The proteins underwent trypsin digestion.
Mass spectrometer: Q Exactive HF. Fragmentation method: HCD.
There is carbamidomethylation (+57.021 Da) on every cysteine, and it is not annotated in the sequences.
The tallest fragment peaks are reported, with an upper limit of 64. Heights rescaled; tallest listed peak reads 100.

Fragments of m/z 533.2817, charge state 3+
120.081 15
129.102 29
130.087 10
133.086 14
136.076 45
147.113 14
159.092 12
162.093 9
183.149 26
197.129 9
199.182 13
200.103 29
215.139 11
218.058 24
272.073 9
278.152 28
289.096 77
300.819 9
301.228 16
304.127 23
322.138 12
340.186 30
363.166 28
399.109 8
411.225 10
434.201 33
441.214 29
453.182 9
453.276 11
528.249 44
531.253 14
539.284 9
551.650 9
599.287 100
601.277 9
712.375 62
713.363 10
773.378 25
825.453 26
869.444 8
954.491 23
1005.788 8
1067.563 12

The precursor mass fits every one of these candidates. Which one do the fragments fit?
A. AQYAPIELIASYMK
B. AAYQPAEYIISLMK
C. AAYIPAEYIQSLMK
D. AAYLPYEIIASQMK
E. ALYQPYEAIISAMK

A = AQYAPIELIASYMK.

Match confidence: 99%
Fragment ions: y5 599.287, y6 712.375, Y immonium 136.076, y4 528.249, b4 434.201, internal PIE 340.186, y3 441.214, y1-H2O 129.102, b2 200.103, b3 363.166, y2 278.152, y7 825.453, b7 773.378, internal ASY-H2O 304.127, y8 954.491, y1 147.113, b5 531.253, y9 1067.563, internal ASY 322.138, internal APIE 411.225, y1-NH3 130.087, internal ASYM 453.182, b8-NH3 869.444